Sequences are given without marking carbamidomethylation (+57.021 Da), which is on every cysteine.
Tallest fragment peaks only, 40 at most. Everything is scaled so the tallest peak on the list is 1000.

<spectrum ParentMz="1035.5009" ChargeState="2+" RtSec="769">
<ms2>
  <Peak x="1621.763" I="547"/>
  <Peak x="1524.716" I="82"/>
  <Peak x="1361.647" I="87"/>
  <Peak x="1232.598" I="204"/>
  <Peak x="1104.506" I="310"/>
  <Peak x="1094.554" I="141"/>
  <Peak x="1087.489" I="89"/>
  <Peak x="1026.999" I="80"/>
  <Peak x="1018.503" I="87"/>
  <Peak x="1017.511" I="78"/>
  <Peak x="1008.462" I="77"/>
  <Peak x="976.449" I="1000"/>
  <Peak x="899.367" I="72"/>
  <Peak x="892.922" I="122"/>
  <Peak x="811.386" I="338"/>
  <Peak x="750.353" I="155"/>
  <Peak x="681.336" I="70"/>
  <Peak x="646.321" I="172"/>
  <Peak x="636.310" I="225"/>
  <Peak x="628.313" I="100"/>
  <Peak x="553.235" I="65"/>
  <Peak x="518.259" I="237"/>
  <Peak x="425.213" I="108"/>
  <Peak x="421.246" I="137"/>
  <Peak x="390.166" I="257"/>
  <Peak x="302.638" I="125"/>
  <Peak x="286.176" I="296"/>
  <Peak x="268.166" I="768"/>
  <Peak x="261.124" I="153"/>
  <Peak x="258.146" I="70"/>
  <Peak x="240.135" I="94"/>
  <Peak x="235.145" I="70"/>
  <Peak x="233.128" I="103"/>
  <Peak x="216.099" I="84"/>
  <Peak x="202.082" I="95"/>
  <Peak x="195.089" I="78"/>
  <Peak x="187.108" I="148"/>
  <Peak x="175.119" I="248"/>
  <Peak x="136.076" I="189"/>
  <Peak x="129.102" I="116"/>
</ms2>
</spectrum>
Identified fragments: 175.119: y1 +R | 425.213: y3 +SY | 636.310: y5 +PN | 750.353: y6 +N | 976.449: y8 +PE | 1104.506: y9 +Q | 1232.598: y10 +K | 1361.647: y11 +E | 1524.716: y12 +Y | 1621.763: y13 +P | 811.386: y13++ | 892.922: y14++ +Y | 187.108: b2 +VS | 286.176: b3 +V | 1094.554: b9 | 1087.489: y9-NH3 | 268.166: b3-H2O | 202.082: internal-NS | 233.128: internal-YP-CO | 240.135: internal-EK-H2O | 258.146: internal-EK | 261.124: internal-YP | 390.166: internal-PYE | 518.259: internal-PYEK | 646.321: internal-PYEKQ | 136.076: Imm-Y
Leading candidate: VSVYPYEKQPENPNSYR (99%)
Formula: C93H136N24O30 | Precursor error: +0.9 ppm | Species: Brachypodium distachyon | Precursor neutral mass: 2068.987 Da | Order not fixed by the main ion series: V1-S2, P10-E11, P13-N14, S15-Y16

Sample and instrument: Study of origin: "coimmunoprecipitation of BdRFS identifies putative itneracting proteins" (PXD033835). organism=Brachypodium distachyon. Sample details: material: leaf; health: healthy; extract: co-immunoprecipitation eluate, in-gel trypsin digest. The protease here was trypsin. Data were collected with HCD fragmentation on Q Exactive HF.